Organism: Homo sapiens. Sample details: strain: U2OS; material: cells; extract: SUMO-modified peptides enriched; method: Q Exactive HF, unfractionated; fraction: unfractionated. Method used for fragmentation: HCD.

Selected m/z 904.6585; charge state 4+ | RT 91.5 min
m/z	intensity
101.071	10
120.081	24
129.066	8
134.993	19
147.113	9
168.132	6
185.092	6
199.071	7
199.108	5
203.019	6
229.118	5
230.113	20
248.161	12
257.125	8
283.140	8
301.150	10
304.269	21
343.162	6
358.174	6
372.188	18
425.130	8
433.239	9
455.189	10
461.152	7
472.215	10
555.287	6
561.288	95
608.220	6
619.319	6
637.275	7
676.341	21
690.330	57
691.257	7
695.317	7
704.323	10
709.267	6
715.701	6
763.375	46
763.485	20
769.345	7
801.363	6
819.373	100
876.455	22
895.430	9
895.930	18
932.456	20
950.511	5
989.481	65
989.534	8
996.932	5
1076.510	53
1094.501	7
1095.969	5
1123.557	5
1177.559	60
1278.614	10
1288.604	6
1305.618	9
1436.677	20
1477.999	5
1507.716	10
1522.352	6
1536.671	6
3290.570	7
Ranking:
1. ETLKEDSEFTKVEMDN[Deamidated]LDNAQTSGIEEPSETK	tentative, 45%
2. ETLKEDSEFTKVEMDNLDN[Deamidated]AQTSGIEEPSETK	speculative, 30%
3. ETLKEDSEFTKVEMDNLDNAQTSGIEEPSETK as its M+1 isotope	speculative, 15%
4. another sequence or form	speculative, 10%
Source protein: Remodeling and spacing factor 1 (RSF1, Q96T23) | Organism: Homo sapiens
Assigned peaks under the best match:
101.071 immonium Q
120.081 immonium F
147.113 y1
185.092 int. PS
229.118 int. VE
230.113 int. QT
248.161 y2
283.140 int. AQT-H2O
301.150 int. AQT
343.162 int. LDN
461.152 int. EDSE
561.288 y5
690.330 y6
801.363 y7-H2O
819.373 y7
932.456 y8
989.481 y9
1076.510 y10
1095.969 y20-H2O^2+
1177.559 y11
1305.618 y12